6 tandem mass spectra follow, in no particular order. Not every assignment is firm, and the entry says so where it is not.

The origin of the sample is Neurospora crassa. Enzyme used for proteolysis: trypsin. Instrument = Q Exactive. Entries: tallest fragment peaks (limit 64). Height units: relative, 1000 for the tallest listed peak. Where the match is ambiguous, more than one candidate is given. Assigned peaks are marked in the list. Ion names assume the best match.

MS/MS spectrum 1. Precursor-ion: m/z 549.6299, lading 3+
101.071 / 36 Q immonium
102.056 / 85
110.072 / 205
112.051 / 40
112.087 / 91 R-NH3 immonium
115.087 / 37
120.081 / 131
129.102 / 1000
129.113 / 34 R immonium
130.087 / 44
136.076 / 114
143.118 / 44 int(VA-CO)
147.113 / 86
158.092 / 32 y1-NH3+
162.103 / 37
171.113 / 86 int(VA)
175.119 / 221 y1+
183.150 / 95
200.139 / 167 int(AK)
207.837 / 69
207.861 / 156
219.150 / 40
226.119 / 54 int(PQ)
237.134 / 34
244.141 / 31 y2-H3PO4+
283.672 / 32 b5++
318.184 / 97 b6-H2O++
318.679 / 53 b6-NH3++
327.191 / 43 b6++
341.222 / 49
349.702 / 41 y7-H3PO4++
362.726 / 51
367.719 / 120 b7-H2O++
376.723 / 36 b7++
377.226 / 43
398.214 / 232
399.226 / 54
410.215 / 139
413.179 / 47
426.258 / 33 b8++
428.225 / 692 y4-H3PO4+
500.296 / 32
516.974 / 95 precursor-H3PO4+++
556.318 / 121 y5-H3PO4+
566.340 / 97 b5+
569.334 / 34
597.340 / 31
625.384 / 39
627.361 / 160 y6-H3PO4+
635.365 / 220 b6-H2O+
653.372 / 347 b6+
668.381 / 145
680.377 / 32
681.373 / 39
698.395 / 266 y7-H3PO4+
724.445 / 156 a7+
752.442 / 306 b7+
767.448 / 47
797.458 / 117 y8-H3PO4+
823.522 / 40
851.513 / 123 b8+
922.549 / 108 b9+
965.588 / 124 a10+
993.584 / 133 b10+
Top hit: IRAPQSVVAAKPSS[Phospho]R (prob. 75%); alternatively IRAPQSVVAAKPS[Phospho]SR (prob. 20%)
Positional isomers that this scan does not fully resolve.
Protein match: Dock180 protein (NCU09492, V5IQD4)

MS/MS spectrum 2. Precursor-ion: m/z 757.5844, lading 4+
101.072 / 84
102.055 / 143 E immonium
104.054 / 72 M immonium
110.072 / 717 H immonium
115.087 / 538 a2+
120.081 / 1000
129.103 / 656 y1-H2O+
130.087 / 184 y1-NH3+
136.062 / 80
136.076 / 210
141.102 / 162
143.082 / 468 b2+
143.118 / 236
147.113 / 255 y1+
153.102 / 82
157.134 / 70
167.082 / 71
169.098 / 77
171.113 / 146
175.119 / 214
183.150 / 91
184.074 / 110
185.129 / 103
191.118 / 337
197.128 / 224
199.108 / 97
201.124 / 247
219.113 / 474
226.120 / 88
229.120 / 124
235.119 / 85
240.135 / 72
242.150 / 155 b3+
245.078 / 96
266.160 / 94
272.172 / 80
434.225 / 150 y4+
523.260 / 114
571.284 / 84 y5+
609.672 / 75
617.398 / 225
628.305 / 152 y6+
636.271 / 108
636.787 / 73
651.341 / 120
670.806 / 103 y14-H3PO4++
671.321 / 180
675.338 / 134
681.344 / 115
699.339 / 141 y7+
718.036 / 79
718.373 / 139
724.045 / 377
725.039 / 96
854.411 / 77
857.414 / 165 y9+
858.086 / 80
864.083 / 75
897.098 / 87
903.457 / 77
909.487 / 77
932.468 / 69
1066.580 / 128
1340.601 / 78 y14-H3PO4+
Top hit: AAVEDELMHKVS[Phospho]KAPS[Phospho]TSEGTAGHGTEK (prob. 40%); alternatively AAVEDELMHKVS[Phospho]KAPSTS[Phospho]EGTAGHGTEK (prob. 25%); alternatively AAVEDELMHKVS[Phospho]KAPST[Phospho]SEGTAGHGTEK (prob. 20%)
Positional isomers that this scan does not fully resolve.
Protein match: AMP-activated protein kinase glycogen-binding domain-containing protein (NCU03870, V5IM39)

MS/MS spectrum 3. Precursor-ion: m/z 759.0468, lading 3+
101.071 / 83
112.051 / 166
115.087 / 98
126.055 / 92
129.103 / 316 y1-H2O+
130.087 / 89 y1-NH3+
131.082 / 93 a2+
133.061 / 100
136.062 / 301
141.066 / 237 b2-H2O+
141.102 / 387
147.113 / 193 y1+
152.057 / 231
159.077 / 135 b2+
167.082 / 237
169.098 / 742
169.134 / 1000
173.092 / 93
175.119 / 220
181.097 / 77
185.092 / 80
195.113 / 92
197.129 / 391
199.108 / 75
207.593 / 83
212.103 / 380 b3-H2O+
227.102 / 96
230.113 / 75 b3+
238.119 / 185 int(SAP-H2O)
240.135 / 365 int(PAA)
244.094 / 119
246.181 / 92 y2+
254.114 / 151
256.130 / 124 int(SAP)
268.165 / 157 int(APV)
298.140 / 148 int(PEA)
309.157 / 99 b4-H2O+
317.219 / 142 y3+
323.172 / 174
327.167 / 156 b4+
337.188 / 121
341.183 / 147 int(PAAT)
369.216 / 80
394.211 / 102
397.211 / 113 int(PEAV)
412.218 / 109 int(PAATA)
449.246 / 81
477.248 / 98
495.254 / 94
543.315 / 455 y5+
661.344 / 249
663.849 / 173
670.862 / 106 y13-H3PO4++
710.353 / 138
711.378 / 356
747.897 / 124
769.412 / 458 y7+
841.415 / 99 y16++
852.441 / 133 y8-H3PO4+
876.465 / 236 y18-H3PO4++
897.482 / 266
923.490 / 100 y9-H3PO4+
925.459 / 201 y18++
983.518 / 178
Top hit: ASAPVPAATATTSKAT[Phospho]PEPEAVK (prob. 90%)
Bonds covered: 10 of 22 | Protein match: General negative regulator of transcription subunit (NCU03855, V5IKZ2) | Order not shown by the fragments: A1-S2, P6-A7, A8-T16, P17-E18, P19-E20

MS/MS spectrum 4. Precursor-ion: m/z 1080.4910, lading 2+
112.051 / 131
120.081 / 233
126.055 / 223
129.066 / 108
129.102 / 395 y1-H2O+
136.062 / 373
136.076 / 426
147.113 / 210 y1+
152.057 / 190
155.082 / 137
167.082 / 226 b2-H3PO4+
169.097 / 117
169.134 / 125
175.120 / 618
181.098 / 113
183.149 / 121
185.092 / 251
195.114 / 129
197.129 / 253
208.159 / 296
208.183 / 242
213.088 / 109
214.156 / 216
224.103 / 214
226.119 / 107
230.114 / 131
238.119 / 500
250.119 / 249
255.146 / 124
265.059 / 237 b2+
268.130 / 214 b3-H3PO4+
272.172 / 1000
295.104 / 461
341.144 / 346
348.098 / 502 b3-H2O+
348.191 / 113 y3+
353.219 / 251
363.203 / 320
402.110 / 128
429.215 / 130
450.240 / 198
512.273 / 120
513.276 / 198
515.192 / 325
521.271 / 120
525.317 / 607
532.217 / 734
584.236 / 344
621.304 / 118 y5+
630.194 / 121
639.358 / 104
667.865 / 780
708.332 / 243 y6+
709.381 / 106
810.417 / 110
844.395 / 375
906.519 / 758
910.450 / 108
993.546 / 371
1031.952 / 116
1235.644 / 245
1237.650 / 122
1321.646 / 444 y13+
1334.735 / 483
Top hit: S[Phospho]PTLSATTPSVSGSVSSWSNK (prob. 90%)
Bonds covered: 6 of 20 | Protein match: Calponin-homology (CH) domain-containing protein (NCU00277, Q7RZT7) | Order not shown by the fragments: S1-P2, T3-T8, P9-V15, S17-W18, S19-N20

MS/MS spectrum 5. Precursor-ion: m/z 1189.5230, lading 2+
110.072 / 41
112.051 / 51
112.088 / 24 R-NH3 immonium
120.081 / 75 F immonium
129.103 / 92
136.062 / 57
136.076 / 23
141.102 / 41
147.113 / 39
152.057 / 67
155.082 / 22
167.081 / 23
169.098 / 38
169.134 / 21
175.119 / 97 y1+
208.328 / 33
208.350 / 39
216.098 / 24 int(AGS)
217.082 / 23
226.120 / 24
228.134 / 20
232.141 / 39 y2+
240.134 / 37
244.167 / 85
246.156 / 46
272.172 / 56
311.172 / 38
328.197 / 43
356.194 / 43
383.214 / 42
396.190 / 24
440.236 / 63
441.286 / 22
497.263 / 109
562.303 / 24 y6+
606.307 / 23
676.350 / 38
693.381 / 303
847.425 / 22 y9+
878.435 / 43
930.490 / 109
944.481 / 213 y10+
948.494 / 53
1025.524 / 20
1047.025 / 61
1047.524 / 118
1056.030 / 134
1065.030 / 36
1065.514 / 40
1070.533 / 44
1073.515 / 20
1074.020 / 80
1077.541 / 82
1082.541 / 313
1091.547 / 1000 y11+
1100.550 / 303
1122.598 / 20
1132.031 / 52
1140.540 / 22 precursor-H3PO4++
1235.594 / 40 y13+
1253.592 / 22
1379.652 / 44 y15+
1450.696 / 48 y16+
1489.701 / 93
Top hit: S[Phospho]SSGLSDTLAGSSGFPPTSSGSVGR (prob. 35%); alternatively SSSGLS[Phospho]DTLAGSSGFPPTSSGSVGR (prob. 20%); alternatively SSSGLSDT[Phospho]LAGSSGFPPTSSGSVGR (prob. 20%); alternatively SSS[Phospho]GLSDTLAGSSGFPPTSSGSVGR (prob. 5%)
Positional isomers that this scan does not fully resolve.
Protein match: Uncharacterized protein (NCU02318, Q7S417)

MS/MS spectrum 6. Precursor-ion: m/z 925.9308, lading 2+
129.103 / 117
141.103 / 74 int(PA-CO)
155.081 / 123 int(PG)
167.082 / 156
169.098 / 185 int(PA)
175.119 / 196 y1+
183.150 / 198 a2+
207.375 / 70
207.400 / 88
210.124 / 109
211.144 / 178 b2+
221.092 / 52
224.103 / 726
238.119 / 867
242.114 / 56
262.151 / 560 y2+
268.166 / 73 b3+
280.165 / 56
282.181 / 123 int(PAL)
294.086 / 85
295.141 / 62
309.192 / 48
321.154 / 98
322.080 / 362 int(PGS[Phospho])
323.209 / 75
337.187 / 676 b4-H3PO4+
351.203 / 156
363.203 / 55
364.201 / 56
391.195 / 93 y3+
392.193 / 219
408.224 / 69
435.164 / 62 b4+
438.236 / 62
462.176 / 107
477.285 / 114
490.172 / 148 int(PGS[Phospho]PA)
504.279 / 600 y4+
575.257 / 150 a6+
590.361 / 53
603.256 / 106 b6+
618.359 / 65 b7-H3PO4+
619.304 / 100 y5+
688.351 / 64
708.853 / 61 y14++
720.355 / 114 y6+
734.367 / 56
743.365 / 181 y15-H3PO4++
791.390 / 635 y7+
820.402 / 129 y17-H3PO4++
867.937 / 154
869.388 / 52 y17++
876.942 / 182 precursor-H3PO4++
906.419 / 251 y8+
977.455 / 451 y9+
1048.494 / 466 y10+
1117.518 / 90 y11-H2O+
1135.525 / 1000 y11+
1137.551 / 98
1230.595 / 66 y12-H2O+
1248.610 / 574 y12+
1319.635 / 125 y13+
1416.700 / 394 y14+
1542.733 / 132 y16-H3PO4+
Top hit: IPGS[Phospho]PALSAADATDLESR (prob. 99%)
Bonds covered: 17 of 17 | Protein match: LIM and Rho-GAP domain-containing protein (amyc, Q7SH40) | Order not shown by the fragments: none